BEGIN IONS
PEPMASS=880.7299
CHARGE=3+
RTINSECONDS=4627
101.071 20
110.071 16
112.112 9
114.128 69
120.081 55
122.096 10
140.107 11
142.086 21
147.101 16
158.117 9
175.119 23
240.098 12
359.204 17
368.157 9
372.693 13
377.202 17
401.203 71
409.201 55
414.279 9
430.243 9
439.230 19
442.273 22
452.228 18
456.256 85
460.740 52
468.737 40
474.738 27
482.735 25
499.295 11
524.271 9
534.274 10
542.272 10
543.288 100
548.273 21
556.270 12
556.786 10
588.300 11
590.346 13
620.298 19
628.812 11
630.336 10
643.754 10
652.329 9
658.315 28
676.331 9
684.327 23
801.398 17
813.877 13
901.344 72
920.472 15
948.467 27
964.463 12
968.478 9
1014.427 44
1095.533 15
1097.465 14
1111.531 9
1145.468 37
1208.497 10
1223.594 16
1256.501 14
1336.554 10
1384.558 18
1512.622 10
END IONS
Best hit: (tmtpro)-HGM(ox)NGFFQQQMIY(ph)DSPPSR
ID confidence: 90%
Competing matches: (tmtpro)-HGMNGFFQQQM(ox)IY(ph)DSPPSR, probability 10%
The fragments leave the site open.
PTMs: a TMTpro tag on the N-terminus, oxidation on M3 and phosphorylation on Y13 | Chemical formula: C106[13C]7H168N29[15N]2O36PS2 | Monoisotopic mass: 2639.1623 Da | Explained intensity: 53% | Backbone bonds with an ion: 15 of 18 | Neutral mass: 2639.168 Da
Fragment assignments (best match): imm. Q 101.071, imm. H 110.071, imm. F 120.081, y1 175.119, y3 359.204, b5++ 409.201, a1 414.279, y4-NH3 439.230, b1 442.273, y4 456.256, b6++ 482.735, b2 499.295, y5 543.288, b7++ 556.270, b8++ 620.298, y6 658.315, b9++ 684.327, b11++ 813.877, y7 901.344, b6 964.463, y8 1014.427, b7 1111.531, y9 1145.468, y10-NH3 1256.501, y11-NH3 1384.558, y12-NH3 1512.622

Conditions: The material is from Homo sapiens. Sample details: strain: Panc 04.03; material: pancreatic cancer cells. Digestion of the proteins employed trypsin. Data were collected with HCD fragmentation on Orbitrap Exploris 480.